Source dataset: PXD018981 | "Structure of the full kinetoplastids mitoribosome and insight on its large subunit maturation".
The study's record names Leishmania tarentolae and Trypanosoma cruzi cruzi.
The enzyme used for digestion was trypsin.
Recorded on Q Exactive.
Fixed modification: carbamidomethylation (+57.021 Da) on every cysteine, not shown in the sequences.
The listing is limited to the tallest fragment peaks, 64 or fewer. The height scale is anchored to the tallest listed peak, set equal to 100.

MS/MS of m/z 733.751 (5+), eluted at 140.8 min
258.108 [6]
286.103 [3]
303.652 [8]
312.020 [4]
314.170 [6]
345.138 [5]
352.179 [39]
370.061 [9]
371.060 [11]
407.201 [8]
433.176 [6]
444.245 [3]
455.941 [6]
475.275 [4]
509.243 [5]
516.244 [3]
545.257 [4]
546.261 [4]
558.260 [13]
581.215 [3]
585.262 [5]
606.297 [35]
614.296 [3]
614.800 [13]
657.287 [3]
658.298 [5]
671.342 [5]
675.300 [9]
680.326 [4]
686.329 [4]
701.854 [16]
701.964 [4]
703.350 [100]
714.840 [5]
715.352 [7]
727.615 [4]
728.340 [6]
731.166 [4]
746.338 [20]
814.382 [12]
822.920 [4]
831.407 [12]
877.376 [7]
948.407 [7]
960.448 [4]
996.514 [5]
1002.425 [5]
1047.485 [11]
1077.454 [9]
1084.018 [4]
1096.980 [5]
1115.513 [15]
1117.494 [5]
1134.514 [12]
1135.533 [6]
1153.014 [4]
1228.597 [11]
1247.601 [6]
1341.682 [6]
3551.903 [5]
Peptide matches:
1. MTEALEAMAELGMEQAREEALLLSSEQPPGNYR | 99%
Chemical formula: C154H250N42O55S3
Bond coverage: 16 of 32
Residues whose order the peaks leave open: M1-A4, L11-L21, G30-R33
Fragment ions: 509.243 is y(4); 606.297 is y(5); 303.652 is y(5)(2+); 703.350 is y(6); 352.179 is y(6)(2+); 831.407 is y(7); 960.448 is y(8); 1047.485 is y(9); 1134.514 is y(10); 1247.601 is y(11); 433.176 is b(4); 546.261 is b(5); 675.300 is b(6); 746.338 is b(7); 877.376 is b(8); 948.407 is b(9); 1077.454 is b(10); 1153.014 is b(21)(2+); 686.329 is y(6)-NH3; 814.382 is y(7)-NH3; 1117.494 is y(10)-NH3; 657.287 is b(6)-H2O; 258.108 is internal EQ; 314.170 is internal EAL; 345.138 is internal SEQ